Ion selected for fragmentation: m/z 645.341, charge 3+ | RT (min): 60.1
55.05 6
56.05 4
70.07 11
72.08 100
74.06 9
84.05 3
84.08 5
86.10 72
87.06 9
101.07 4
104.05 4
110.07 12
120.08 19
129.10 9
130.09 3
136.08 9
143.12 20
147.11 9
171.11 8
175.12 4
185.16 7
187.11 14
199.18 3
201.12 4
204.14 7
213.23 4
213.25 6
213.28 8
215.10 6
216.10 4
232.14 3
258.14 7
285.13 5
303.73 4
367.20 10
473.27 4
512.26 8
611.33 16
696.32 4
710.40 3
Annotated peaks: 147.11 (y_1 +K) | 74.06 (y_1²⁺) | 204.14 (y_2 +G) | 367.20 (y_3 +Y) | 696.32 (y_6 +DVD) | 285.13 (b_2 +HF) | 512.26 (b_4 +LN) | 611.33 (b_5 +V) | 710.40 (b_6 +V) | 129.10 (y_1-H2O) | 130.09 (y_1-NH3) | 187.11 (y_2-NH3) | 215.10 (internal-DV) | 216.10 (internal-TN) | 72.08 (immonium V) | 84.08 (immonium K-NH3) | 86.10 (immonium L/I) | 87.06 (immonium N) | 110.07 (immonium H) | 120.08 (immonium F) | 136.08 (immonium Y)
First choice: HFLNVVSTNILDVDYGK
Certainty: 0.99
Also possible: none found
Molecular formula: C88H136N22O27
Calculated monoisotopic mass: 1932.9945 Da
Backbone bonds with an ion: 8 of 16
Protein: ABC transporter ATP-binding protein (FTRO_0020810, A0A3F3GZG7)
Residues: 213-229
Stretches of unproven order: H1-F2, L3-N4, S7-L11, D12-D14

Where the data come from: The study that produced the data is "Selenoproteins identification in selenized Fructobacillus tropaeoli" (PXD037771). The sample under study is from Fructobacillus tropaeoli. Experimental condition: strain: CRL 2034; material: cell-free extract; medium: MRSf; time: 24 h growth; extract: size-exclusion chromatography selenium peak fraction, trypsin digest. Proteolysis: trypsin. Instrument and fragmentation method: Q Exactive HF, HCD.